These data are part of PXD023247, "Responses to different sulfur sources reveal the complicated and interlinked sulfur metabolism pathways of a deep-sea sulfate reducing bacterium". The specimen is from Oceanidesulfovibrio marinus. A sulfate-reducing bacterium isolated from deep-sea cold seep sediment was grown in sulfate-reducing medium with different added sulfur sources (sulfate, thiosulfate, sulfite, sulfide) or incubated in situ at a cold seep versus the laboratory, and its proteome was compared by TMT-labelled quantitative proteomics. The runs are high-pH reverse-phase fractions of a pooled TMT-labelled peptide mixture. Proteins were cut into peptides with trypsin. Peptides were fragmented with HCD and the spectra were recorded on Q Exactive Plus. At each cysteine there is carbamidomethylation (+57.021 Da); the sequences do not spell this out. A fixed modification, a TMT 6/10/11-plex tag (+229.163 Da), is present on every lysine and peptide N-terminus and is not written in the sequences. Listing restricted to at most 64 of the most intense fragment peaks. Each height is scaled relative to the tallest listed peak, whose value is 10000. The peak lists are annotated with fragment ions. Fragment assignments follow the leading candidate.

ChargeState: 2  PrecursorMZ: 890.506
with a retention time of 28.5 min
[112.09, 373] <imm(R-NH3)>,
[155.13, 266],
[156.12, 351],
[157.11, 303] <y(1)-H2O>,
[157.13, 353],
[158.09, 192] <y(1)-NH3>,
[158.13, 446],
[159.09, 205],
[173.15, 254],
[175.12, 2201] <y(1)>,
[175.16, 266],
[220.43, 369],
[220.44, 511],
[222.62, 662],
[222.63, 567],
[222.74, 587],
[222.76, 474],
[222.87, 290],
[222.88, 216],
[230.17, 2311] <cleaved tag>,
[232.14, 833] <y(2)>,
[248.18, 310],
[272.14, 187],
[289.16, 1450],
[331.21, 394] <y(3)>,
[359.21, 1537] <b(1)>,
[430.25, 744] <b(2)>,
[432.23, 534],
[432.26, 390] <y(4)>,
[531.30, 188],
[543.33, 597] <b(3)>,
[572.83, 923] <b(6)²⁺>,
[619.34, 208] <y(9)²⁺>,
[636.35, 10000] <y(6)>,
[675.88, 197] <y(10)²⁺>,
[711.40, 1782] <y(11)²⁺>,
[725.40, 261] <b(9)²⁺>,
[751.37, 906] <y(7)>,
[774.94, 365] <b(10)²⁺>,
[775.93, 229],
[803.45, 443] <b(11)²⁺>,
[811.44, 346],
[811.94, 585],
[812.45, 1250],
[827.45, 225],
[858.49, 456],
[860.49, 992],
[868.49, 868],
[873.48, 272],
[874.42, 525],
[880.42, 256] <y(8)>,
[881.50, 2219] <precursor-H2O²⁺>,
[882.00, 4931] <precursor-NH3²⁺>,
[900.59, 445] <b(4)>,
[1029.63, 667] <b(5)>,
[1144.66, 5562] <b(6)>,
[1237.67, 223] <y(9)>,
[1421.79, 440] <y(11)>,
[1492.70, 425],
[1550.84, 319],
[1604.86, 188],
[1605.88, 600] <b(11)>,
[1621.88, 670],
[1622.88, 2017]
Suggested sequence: EALKEN[Deamidated]GFTVGR, 99%
Molecular formula: C73[13C]8H132N18[15N]2O24
Calculated monoisotopic mass: 1778.9932 Da
Share of listed intensity explained: 69%
Bonds covered: 10 of 11
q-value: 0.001
Protein: ACT domain-containing protein (DQK91_07130, A0A6P1ZK42)
Location: 57-68
Observed mass: 1778.997 Da
Order not fixed by the main ion series: G7-F8